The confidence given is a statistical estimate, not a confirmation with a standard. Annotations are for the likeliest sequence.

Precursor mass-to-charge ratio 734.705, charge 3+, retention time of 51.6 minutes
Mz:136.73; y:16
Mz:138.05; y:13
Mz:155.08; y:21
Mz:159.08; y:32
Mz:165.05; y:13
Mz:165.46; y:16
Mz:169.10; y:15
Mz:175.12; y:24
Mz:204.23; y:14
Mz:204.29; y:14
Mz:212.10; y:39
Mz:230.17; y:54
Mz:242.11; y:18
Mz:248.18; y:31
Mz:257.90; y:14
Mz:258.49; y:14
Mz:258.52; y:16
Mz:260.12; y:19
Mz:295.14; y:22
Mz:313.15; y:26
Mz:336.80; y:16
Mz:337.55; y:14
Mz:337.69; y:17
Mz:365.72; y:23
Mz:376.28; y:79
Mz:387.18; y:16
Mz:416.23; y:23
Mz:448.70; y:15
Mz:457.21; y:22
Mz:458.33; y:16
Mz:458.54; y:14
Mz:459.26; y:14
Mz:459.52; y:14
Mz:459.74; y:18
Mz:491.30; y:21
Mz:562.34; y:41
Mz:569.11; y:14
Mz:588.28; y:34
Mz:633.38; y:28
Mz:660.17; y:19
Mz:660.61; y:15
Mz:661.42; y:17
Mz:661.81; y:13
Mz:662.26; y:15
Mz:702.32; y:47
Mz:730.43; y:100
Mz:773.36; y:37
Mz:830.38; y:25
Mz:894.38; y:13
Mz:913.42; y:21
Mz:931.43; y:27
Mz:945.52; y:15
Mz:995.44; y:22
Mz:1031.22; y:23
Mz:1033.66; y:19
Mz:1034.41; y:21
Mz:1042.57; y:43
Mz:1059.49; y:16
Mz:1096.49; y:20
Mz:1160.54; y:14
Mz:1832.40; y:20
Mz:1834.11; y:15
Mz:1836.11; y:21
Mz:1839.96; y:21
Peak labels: 376.28 y1+ +K(+229.16) | 491.30 y2+ +D | 562.34 y3+ +A | 633.38 y4+ +A | 730.43 y5+ +P | 365.72 y5++ | 945.52 y8+ +GGT | 1042.57 y9+ +P | 416.23 b2+ +(+229.16)-AD | 588.28 b4+ +GD | 702.32 b5+ +N | 773.36 b6+ +A | 830.38 b7+ +G | 931.43 b8+ +T | 1059.49 b10+ +AG | 1160.54 b11+ +T | 913.42 b8-H2O+ | 212.10 int. PGG | 313.15 int. GTPG | 230.17 tag ion
Rank 1: (+229.16)-ADGDNAGTAGTPGGTPAADK(+229.16) (99%)
Modifications: a TMT 6/10/11-plex tag on the N-terminus and a TMT 6/10/11-plex tag on K20
Formula: C85[13C]8H150N24[15N]2O35
Calculated monoisotopic mass: 2201.0966 Da
Bond coverage: 14 of 19
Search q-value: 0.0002
Protein: SWI/SNF-related matrix-associated actin-dependent regulator of chromatin subfamily D member 2 (Smarcd2, Q99JR8)
Precursor neutral mass: 2201.093 Da

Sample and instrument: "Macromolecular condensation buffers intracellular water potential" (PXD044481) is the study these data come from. Sampled organism(s): Mus musculus. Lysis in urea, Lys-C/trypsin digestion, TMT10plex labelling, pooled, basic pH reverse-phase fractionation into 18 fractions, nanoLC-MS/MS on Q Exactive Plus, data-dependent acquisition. Recorded for this sample: material: primary lung fibroblasts; tmt channels: control, hypoosmotic, hyperosmotic, low temperature, high temperature (duplicates) mixed in one run. The protease used was trypsin. Spectra were acquired by HCD fragmentation.